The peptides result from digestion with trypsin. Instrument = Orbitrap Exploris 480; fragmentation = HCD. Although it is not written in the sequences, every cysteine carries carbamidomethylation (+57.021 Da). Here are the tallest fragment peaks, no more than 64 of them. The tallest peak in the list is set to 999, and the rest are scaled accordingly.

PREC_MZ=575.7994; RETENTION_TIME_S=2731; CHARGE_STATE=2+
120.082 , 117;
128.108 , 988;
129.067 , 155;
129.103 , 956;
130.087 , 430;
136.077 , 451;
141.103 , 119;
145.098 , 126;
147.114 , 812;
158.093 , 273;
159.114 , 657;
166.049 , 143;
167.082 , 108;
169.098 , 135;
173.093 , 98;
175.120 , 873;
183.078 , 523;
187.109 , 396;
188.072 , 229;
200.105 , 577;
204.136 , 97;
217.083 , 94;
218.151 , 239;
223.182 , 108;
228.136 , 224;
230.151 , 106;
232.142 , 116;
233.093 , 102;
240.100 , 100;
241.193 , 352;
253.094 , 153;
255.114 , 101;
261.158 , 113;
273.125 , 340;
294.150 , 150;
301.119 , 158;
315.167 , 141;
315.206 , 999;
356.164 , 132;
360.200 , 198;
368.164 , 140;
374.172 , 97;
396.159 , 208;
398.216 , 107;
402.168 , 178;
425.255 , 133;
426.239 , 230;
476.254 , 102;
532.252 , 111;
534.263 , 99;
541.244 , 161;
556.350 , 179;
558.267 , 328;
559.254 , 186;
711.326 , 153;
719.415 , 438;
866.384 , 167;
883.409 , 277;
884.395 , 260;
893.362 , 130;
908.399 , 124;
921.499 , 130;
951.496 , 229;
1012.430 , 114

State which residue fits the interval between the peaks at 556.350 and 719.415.
The gap amounts to 163.065; the matching residue is tyrosine (Y) at residue mass 163.063.

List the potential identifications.
1. TQW(ox)YLQPAK 90%

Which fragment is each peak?
y1-H2O 129.103, y1-NH3 130.087, imm. Y 136.077, y1 147.114, y2 218.151, y3 315.206, y4-H2O 425.255, y4-NH3 426.239, y5 556.350, y6 719.415, y7 921.499

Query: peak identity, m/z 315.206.
The peak at m/z 315.206 is y3: the last 3 residues (PAK), charge 1+.

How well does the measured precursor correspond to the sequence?
The m/z should be 575.7982 in theory, so the error is +2.1 ppm.